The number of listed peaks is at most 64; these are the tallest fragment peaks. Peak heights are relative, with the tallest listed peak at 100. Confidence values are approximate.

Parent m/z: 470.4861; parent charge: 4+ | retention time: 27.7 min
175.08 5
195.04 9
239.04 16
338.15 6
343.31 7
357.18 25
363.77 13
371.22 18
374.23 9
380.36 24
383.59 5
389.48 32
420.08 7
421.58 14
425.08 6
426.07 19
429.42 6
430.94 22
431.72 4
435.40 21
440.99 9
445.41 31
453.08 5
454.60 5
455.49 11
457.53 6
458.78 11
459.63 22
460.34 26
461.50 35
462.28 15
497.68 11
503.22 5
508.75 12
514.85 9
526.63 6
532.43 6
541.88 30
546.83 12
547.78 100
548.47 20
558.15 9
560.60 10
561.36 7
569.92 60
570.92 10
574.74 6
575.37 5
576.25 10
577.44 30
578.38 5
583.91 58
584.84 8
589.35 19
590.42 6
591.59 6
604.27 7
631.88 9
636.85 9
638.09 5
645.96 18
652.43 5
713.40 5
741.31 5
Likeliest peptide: THVTHHPIS(+27.99)DHEATLR - tentative; alternatively THVTHHPLS(+27.99)DHEATLR - tentative
Mass alone cannot separate the I and L versions.
Peak annotations (top candidate):
| m/z | ion |
|---|---|
| 175.08 | y1+ |
| 239.04 | b2+ |
| 338.15 | b3+ |
| 357.18 | b6++ or y9+++ |
| 363.77 | y6++ |
| 371.22 | y3-H2O+ |
| 389.48 | y3+ |
| 435.40 | y11+++ |
| 460.34 | y4+ |
| 514.85 | y13+++ |
| 547.78 | y14+++ |
| 576.25 | b5+ |
| 577.44 | b10++ |
| 583.91 | y10++ |
| 589.35 | y5+ |
| 590.42 | y5+ iso1 |
| 636.85 | b11-H2O++ |
| 645.96 | b11++ |
| 652.43 | y11++ |
| 713.40 | b6+ |

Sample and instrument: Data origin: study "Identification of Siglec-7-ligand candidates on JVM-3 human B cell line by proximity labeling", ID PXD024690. Derived from Homo sapiens. Sample conditions: strain: JVM-3; material: cells; treatment: Siglec-7-Fc bait; extract: streptavidin pull-down of proximity-biotinylated proteins. For digestion, trypsin was used. Instrument: LTQ Orbitrap Elite, CID. Expect fragment mass errors of up to 0.5 m/z.